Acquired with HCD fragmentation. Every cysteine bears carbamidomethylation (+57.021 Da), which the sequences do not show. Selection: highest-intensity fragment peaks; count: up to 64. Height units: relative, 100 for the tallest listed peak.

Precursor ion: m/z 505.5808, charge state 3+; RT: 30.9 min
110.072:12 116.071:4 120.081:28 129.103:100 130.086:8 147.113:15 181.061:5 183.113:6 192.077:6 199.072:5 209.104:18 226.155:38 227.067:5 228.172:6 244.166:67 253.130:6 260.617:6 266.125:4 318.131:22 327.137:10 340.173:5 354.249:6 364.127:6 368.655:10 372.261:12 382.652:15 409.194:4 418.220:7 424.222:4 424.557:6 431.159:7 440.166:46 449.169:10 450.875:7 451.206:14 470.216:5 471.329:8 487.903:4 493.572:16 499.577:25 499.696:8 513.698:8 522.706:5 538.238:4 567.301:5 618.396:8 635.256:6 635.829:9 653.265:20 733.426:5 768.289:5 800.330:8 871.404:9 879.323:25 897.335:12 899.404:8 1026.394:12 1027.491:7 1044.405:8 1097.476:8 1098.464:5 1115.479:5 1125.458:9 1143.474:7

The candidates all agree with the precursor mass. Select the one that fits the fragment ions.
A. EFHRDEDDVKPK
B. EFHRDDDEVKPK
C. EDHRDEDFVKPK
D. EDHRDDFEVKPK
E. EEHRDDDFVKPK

Final answer: C, EDHRDEDFVKPK. Matching the b and y ions to the spectrum gives 7 for A, 8 for B, 16 for C, 13 for D and 11 for E.

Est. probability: 99%
Marked peaks:
129.103	y1-H2O
244.166	y2
440.166	b7-H2O^2
226.155	y2-H2O
120.081	immonium F
879.323	b7-H2O
499.577	prec-H2O^3
318.131	b5-H2O^2
653.265	b5
382.652	b6-H2O^2
147.113	y1
1026.394	b8-H2O
110.072	immonium H
372.261	y3
897.335	b7
327.137	b5^2
449.169	b7^2
1125.458	b9-H2O
635.829	y10^2
471.329	y4
618.396	y5
130.086	y1-NH3
1044.405	b8
513.698	b8-H2O^2
1143.474	b9
635.256	b5-H2O
260.617	b4-H2O^2
364.127	b3-H2O
228.172	int VK
424.557	y10^3 13C
354.249	y3-H2O
567.301	y9^2
227.067	b2-H2O
733.426	y6
1115.479	a9
522.706	b8^2
424.222	y10^3
409.194	int DHR
538.238	b4